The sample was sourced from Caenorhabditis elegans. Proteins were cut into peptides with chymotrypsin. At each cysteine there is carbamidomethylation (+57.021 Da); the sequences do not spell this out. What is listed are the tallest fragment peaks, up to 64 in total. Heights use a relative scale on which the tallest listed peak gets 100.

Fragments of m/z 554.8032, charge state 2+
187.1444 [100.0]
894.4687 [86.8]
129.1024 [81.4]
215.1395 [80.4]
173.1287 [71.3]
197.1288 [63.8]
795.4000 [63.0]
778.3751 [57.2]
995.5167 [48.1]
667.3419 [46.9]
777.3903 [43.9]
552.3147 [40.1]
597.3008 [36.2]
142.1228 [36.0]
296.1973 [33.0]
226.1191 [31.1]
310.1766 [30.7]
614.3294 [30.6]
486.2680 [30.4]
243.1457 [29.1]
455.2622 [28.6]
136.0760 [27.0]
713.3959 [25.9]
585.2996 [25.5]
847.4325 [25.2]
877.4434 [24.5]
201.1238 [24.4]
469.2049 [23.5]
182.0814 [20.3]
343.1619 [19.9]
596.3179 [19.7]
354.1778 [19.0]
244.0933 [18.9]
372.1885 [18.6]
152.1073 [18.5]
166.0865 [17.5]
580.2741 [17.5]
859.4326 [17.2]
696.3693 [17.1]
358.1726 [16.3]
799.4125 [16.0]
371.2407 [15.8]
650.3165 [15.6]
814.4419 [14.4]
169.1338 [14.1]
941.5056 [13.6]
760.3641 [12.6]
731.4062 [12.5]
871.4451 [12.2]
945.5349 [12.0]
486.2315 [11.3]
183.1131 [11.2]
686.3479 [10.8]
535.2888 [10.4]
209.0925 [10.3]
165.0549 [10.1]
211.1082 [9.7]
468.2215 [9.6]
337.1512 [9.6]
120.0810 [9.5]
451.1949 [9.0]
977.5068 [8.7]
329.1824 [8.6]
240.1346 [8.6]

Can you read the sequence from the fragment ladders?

Converting the precursor at m/z 554.8032 (2+) to neutral mass gives 1107.592 Da.

y series, read from the C-terminus, beginning at water plus a proton (19.018):
y1 182.0814: +163.0636 = Y
y2 310.1766: +128.0952 = K
y4 552.3147: +242.1381 = a gap that fits E + L/I, or K + N (order open)
y5 667.3419: +115.0272 = D
y6 795.4000: +128.0581 = Q
y7 894.4687: +99.0687 = V
y8 995.5167: +101.0480 = T
Step from the final y ion to the whole peptide (MH+): 113.08 = L/I

So far the sequence reads LTVQD[242.1381 Da]KY, with masses in place of the unread parts. I and L are not distinguished.

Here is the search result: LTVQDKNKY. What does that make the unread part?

- KN: calculated 242.138, observed 242.1381
Calculated mass 1107.592 Da; observed 1107.592 Da.

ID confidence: almost certain, 99%
Labelled peaks: [(136.0760, "Imm-Y"), (173.1287, "internal TV-28"), (182.0814, "y1"), (183.1131, "internal TV-18"), (187.1444, "a2"), (197.1288, "b2-18"), (201.1238, "internal TV"), (215.1395, "b2"), (243.1457, "internal KN"), (244.0933, "internal QD"), (296.1973, "b3-18"), (310.1766, "y2"), (329.1824, "internal TVQ"), (343.1619, "internal VQD"), (358.1726, "internal DKN"), (371.2407, "internal KNK"), (372.1885, "internal QDK"), (455.2622, "b8-18^2"), (486.2315, "internal QDKN"), (486.2680, "internal DKNK"), (535.2888, "y4-17"), (552.3147, "y4"), (650.3165, "y5-17"), (667.3419, "y5"), (777.3903, "y6-18"), (778.3751, "y6-17"), (795.4000, "y6"), (877.4434, "y7-17"), (894.4687, "y7"), (977.5068, "y8-18"), (995.5167, "y8")]